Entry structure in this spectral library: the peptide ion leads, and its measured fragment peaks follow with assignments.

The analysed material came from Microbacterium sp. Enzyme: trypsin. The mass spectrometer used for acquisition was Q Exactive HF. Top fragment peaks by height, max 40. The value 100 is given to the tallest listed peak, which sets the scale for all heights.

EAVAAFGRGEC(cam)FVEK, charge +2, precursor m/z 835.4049
120.08 [40] (immonium F)
129.10 [60] (y1-H2O)
130.09 [53] (y1-NH3)
147.11 [59] (y1)
157.13 [13]
173.09 [18] (a2)
175.12 [12]
183.08 [11] (b2-H2O)
201.09 [100] (b2)
212.94 [11]
240.13 [18]
258.15 [57] (y2-H2O)
276.16 [46] (y2)
282.14 [33] (b3-H2O)
300.16 [39] (b3)
371.19 [12] (b4)
442.23 [12] (b5)
897.44 [11]
1148.52 [15] (b11)
1228.59 [18] (y10)
1295.57 [34] (b12)
1299.62 [33] (y11)
1366.66 [44] (a13)
1370.66 [34] (y12)
1371.55 [10]
1394.66 [40] (b13)
1523.70 [40] (b14)
Reliability: confident

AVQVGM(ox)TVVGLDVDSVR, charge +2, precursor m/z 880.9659
136.08 [15]
143.12 [34] (a2)
171.11 [42] (b2)
175.12 [33] (y1)
200.14 [13]
212.74 [27]
299.17 [100] (b3)
361.22 [21] (y3)
575.32 [16] (y5)
690.34 [16] (y6)
860.45 [53] (y8)
959.52 [88] (y9)
990.52 [35]
1058.59 [35] (y10)
1159.64 [34] (y11)
1299.70 [17]
1363.69 [58] (y13)
Reliability: confident

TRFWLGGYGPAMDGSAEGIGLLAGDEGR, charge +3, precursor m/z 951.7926
232.14 [14] (y2)
258.11 [7] (internal AEG)
361.18 [38] (y3)
533.23 [45] (y5)
591.31 [8] (b4)
604.27 [66] (y6)
704.39 [24] (b5)
717.35 [54] (y7)
761.40 [10] (b6)
830.44 [10] (y8)
887.46 [100] (y9)
953.48 [9]
976.50 [9]
981.49 [30] (b8)
982.48 [9]
1038.52 [39] (b9)
1057.57 [49] (y11)
1186.60 [10] (y12)
1206.61 [24] (b11)
1236.61 [9]
1257.61 [8]
Reliability: confident